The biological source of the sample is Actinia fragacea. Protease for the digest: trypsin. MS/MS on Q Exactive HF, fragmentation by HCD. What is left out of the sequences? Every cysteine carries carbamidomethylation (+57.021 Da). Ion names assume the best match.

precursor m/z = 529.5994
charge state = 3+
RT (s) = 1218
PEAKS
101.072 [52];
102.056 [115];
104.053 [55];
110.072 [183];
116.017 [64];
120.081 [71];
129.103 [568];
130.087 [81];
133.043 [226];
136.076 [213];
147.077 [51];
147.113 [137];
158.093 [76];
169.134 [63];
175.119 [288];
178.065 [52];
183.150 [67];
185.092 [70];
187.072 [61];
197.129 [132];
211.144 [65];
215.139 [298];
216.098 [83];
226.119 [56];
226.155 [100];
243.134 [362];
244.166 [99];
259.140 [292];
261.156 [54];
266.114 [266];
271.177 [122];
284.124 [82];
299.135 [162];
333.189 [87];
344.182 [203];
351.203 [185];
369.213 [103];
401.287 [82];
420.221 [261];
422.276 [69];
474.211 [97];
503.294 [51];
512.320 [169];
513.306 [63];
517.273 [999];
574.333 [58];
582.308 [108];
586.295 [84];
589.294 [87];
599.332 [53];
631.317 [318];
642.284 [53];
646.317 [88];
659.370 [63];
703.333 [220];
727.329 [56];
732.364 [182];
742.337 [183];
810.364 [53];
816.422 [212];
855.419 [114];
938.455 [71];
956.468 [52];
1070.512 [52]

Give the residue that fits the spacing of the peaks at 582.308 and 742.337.
The residue matching the gap of 160.029 is cysteine (C) with carbamidomethylation, residue mass 160.031.

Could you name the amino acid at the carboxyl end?
R = arginine.

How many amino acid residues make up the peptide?
Its length is 14 residues.

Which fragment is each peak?
175.119 (y1) | 333.189 (y3) | 420.221 (y4) | 517.273 (y5) | 259.140 (y5 2+) | 631.317 (y6) | 732.364 (y7) | 226.155 (b2) | 422.276 (b4) | 582.308 (b5) | 742.337 (b6) | 855.419 (b7) | 956.468 (b8) | 1070.512 (b9) | 158.093 (y1-NH3) | 938.455 (b8-H2O) | 299.135 (int NPS) | 727.329 (int PPVCCL) | 133.043 (immonium C(cam))

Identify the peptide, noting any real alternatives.
KPPVCCLTNPSTGR
Reliability: confident, 99%

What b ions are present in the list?
b2, b4, b5, b6, b7, b8 and b9.